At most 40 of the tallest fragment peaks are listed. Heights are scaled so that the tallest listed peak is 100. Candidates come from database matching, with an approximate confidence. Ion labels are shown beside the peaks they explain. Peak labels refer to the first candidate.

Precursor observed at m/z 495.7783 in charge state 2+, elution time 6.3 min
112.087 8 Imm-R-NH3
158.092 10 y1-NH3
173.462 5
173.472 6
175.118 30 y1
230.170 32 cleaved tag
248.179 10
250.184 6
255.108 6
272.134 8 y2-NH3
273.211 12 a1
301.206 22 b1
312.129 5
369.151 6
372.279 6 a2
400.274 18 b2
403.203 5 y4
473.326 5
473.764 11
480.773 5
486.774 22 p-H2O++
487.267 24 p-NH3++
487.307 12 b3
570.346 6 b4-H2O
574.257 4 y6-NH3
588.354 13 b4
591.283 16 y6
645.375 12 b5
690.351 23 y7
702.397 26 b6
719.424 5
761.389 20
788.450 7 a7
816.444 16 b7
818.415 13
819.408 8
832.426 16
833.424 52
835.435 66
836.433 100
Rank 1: [+229.1629]-AVSTGGNR
Confidence: firm, 99%
Not ruled out: none
Modifications: a TMT 6/10/11-plex tag on the N-terminus
Monoisotopic mass: 989.5457 Da
Precursor error: -3.7 ppm
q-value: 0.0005
Residues the ladder does not order: none

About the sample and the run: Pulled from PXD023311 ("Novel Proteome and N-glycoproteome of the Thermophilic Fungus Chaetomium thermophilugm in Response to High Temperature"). The sample was sourced from Thermochaetoides thermophila. Peptides were produced with trypsin as the protease. Mass spectrometer: Q Exactive Plus. Fragmentation method: HCD.